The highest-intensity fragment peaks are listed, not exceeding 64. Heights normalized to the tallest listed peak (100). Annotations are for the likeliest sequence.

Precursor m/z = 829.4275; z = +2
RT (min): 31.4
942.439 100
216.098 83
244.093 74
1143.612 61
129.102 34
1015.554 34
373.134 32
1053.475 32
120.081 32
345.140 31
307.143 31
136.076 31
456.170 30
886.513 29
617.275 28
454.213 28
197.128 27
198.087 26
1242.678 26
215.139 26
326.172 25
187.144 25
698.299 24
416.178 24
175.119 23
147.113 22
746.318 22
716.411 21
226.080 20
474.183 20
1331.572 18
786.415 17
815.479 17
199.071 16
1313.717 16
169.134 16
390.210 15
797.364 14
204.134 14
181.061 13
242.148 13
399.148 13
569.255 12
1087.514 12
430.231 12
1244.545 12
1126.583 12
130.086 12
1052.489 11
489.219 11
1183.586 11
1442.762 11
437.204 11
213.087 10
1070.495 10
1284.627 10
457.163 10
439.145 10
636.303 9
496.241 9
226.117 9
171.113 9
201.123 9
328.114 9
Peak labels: 175.119 [y1], 198.087 [b2-H2O], 199.071 [b2-NH3], 216.098 [b2], 328.114 [b3-NH3], 345.140 [b3], 390.210 [y3], 399.148 [b4-NH3], 416.178 [b4], 716.411 [y6], 815.479 [y7], 886.513 [y8], 1015.554 [y9], 1126.583 [y10-NH3], 1143.612 [y10], 1242.678 [y11], 1313.717 [y12], 1442.762 [y13]
Call: SQEAVQEAVNLVQSR
Conf.: secure, 99%
Modifications: none; Formula: C68H116N22O26; Monoisotopic mass: 1656.8431 Da; Mass error: -1.6 ppm; Matched intensity: 33%; Bonds covered: 10 of 14; Measured neutral mass: 1656.840 Da; Order not shown by the fragments: S1-Q2, N10-V12, Q13-S14

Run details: Proteins were digested with trypsin. Which instrument and fragmentation? Q Exactive HF and HCD.